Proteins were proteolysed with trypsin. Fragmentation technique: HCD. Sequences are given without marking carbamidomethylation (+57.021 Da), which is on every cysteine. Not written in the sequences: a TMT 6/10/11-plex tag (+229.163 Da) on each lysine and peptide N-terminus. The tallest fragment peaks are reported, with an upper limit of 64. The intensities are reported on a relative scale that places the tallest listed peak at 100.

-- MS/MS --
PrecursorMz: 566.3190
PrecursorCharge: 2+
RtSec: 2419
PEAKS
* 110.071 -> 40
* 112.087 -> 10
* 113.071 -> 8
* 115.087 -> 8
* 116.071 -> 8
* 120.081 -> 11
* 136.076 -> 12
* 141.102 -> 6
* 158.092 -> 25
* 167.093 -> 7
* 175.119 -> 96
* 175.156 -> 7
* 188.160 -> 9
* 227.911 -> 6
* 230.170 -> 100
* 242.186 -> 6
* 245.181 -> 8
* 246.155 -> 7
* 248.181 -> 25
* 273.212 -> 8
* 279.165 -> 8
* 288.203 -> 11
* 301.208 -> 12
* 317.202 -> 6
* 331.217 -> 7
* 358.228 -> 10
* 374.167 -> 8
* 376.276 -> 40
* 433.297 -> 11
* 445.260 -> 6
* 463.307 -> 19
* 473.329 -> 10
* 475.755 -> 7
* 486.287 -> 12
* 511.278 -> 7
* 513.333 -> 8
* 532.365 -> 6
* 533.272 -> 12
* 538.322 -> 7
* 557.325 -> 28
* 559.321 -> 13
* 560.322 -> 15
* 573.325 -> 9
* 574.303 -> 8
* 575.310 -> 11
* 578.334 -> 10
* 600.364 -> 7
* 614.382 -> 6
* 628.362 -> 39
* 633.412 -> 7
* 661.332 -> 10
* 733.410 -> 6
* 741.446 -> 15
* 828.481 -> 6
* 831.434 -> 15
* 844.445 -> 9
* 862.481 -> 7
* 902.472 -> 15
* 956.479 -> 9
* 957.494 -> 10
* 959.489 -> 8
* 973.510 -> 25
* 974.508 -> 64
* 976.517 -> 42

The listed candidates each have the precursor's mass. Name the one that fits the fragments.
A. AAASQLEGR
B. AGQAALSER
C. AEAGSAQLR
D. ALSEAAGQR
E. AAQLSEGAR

Choose B, AGQAALSER. Matches (b and y ions) = 3 for A, 10 for B, 5 for C, 3 for D and 4 for E.

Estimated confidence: very strong
Fragment matches: y1 at 175.119, y5 at 575.310, y8 at 831.434, b1 at 301.208, b2 at 358.228, b3 at 486.287, b4 at 557.325, b5 at 628.362, b6 at 741.446, b7 at 828.481, y1-NH3 at 158.092, y3-NH3 at 374.167, a1 at 273.212, a5 at 600.364, imm. R-NH3 at 112.087, cleaved tag at 230.170